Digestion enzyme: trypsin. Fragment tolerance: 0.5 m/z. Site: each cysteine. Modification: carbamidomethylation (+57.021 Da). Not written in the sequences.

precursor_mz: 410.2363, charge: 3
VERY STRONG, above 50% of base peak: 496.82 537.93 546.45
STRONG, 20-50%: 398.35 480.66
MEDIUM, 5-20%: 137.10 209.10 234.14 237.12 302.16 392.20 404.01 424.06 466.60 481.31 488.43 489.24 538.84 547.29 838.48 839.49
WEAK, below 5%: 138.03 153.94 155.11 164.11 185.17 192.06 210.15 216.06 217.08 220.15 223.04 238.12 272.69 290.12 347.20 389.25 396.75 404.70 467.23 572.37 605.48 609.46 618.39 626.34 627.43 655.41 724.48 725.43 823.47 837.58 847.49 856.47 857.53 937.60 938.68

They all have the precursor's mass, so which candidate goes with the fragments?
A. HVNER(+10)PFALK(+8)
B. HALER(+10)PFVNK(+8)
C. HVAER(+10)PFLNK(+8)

Answer: C
Matched b and y ions by option: 7 for A, 6 for B and 12 for C.

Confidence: 99%
What each peak is: y1-H2O = 137.10, y1 = 155.11, a2 = 209.10, b2 = 237.12, b5++ = 302.16, y6++ = 396.75, b8++ = 480.66, y8++ = 496.82, b9++ = 537.93, y9++ = 546.45, y5 = 626.34, y5 isotope = 627.43